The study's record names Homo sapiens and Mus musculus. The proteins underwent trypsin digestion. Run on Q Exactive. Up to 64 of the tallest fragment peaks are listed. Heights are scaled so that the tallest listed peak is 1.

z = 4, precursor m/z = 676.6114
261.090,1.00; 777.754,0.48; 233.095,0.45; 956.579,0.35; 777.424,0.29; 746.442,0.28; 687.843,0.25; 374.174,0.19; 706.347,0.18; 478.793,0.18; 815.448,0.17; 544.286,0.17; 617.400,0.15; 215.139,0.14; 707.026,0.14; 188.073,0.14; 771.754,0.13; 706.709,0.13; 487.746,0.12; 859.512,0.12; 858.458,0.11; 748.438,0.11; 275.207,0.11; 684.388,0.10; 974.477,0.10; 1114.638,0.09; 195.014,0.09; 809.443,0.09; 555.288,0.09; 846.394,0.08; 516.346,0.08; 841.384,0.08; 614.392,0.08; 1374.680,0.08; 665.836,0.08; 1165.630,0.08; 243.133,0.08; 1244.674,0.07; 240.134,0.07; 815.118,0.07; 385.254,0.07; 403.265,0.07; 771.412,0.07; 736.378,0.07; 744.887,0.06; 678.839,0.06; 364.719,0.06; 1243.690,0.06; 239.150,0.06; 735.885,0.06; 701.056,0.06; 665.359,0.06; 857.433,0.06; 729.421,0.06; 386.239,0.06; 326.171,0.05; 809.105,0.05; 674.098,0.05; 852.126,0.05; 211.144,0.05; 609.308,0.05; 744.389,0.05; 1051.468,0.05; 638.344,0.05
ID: MELPDYRQWKIEGTPLETIQKK 0.99
Modifications: none
Formula: C122H195N31O36S
Calculated mass: 2702.4102 Da
Explained intensity: 58%
Bonds covered: 10 of 21
Organism: Homo sapiens
Residues whose order the peaks leave open: M1-E2, P4-I11, G13-T14, P15-L16
Fragment annotation: 261.09 (b2); 777.75 (y19(3+)+i); 233.10 (a2); 956.58 (y8); 777.42 (y19(3+)); 746.44 (y6); 374.17 (b3); 478.79 (y8(2+)); 815.45 (y20(3+)+i); 617.40 (y5); 215.14 (TI internal); 275.21 (y2); 1114.64 (y10); 846.39 (PDYRQW internal); 516.35 (y4); 1165.63 (y19(2+)); 243.13 (EL internal); 815.12 (y20(3+)); 385.25 (y3-H2O); 403.27 (y3); 364.72 (y6-H2O(2+)); 1243.69 (y11); 729.42 (y6-NH3); 386.24 (y3-NH3); 326.17 (LPD internal); 211.14 (LP internal)